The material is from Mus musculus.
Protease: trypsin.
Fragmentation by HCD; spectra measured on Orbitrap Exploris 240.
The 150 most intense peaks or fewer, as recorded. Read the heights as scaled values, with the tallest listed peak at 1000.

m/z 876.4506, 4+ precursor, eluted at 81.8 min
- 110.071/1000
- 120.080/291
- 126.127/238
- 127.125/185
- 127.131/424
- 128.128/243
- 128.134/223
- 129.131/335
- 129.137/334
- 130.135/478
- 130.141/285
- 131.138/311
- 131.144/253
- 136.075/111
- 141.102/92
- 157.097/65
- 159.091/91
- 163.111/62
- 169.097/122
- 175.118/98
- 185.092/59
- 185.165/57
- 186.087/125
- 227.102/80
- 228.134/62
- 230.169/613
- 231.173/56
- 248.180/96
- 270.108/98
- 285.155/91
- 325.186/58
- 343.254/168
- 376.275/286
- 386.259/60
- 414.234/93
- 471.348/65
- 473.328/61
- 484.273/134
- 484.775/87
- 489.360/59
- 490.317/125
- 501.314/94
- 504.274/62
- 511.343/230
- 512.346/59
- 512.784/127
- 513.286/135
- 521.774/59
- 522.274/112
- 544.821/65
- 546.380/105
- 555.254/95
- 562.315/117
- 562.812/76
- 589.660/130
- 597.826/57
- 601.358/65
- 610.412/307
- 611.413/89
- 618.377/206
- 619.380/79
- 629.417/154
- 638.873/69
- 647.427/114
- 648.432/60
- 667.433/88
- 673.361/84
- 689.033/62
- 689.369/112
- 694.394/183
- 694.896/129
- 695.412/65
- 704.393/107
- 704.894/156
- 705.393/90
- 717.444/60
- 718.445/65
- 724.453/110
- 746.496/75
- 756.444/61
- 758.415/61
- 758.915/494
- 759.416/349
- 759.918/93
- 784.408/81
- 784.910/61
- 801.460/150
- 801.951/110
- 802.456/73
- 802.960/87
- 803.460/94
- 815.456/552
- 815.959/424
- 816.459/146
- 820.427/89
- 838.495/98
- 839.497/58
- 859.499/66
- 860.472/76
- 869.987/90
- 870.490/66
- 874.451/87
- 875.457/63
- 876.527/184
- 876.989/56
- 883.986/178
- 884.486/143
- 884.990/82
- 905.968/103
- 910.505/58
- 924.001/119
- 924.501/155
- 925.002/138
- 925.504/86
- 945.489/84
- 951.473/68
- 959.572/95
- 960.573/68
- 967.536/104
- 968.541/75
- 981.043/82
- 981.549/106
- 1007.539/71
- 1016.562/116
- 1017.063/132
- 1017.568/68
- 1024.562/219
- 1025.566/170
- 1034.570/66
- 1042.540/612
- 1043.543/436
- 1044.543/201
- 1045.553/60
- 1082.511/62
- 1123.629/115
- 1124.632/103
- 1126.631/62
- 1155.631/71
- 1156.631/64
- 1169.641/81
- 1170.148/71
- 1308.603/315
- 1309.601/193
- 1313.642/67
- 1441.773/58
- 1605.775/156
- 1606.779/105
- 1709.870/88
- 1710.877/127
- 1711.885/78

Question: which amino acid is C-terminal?
Residue: arginine (R).

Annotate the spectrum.
y1+ at 175.118, y4+ at 501.314, y6+ at 673.361, y7+ at 820.427, y8+ at 951.473, y9+ at 1082.511, y11+ at 1308.603, y14+ at 1605.775, b6++ at 544.821, b7++ at 601.358, b9++ at 694.394, b10++ at 758.915, b11++ at 815.456, b12++ at 883.986, b12+++ at 589.660, imm H at 110.071, imm F at 120.080, tag ion at 230.169, tag reporter at 126.127, tag reporter at 127.125, tag reporter at 127.131, tag reporter at 128.128, tag reporter at 128.134, tag reporter at 129.131, tag reporter at 129.137, tag reporter at 130.135, tag reporter at 130.141, tag reporter at 131.138, tag reporter at 131.144, tag ion M+1 at 231.173, b9++ M+1 at 694.896, b10++ M+1 at 759.416, b10++ M+2 at 759.918, b11++ M+1 at 815.959, b11++ M+2 at 816.459, b12++ M+1 at 884.486, b12++ M+2 at 884.990, y11+ M+1 at 1309.601, y14+ M+1 at 1606.779

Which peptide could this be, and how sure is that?
1. [+229.1629]-SADVEK[+229.1629]LADELHMPSLPEMMFGDNVLR | 99%

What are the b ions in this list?
b6, b7, b9, b10, b11 and b12.

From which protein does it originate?
TIP41-like protein (Tiprl, Q8BH58), residues 30 to 56.